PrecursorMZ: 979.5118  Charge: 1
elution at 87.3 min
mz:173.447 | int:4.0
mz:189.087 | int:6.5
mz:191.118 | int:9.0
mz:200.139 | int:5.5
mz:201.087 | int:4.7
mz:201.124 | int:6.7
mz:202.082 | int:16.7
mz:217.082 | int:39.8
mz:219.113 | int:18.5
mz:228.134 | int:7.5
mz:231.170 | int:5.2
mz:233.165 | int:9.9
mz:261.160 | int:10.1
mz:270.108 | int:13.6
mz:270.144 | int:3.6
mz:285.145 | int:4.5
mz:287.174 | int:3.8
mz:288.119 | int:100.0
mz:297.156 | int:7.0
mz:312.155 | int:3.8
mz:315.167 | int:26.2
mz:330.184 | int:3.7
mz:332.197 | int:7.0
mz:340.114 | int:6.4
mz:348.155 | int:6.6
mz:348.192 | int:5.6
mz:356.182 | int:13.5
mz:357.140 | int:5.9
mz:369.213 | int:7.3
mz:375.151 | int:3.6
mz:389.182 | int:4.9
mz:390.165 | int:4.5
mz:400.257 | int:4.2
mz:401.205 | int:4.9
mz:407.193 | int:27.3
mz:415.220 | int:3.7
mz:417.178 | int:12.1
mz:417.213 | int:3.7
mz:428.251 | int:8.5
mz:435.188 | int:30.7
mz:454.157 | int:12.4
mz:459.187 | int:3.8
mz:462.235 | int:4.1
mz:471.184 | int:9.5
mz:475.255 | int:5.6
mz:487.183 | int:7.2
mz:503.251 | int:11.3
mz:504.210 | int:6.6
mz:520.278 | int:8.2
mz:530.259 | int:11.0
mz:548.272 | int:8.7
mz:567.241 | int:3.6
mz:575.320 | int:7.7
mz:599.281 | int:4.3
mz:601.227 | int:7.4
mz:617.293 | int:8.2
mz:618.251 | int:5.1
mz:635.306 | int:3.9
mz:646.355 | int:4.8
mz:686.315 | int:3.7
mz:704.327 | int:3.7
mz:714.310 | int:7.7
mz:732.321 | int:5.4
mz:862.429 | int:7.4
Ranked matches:
1) SEAFLSNLV (high)
Mods: none; Molecular formula: C44H70N10O15; Calculated monoisotopic mass: 978.5022 Da; Precursor error: +2.4 ppm; Bond coverage: 7 of 8; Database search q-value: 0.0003; Protein: 26S proteasome non-ATPase regulatory subunit 12 (PSMD12, O00232); Residues: 389-397; Measured neutral mass: 978.505 Da
Fragment assignments: y2+ = 231.170; b2+ = 217.082; b3+ = 288.119; b4+ = 435.188; b5+ = 548.272; b6+ = 635.306; b8+ = 862.429; y4-NH3+ = 415.220; b4-H2O+ = 417.178; b5-H2O+ = 530.259; b6-H2O+ = 617.293; b7-NH3+ = 732.321; a2+ = 189.087; a4+ = 407.193; a5+ = 520.278; int(LSN-H2O) = 297.156; int(LSN) = 315.167; int(FLS-H2O) = 330.184; int(AFL) = 332.197; int(EAF) = 348.155; int(FLS) = 348.192; int(LSNL) = 428.251; int(FLSN) = 462.235

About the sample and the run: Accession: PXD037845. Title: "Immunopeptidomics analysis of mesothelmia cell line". Organism: Homo sapiens. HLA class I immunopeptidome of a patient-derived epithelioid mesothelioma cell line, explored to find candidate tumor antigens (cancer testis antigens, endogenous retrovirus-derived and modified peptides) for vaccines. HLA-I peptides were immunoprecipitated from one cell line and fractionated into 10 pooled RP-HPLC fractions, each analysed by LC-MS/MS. Protease: none. Instrument | Orbitrap Fusion.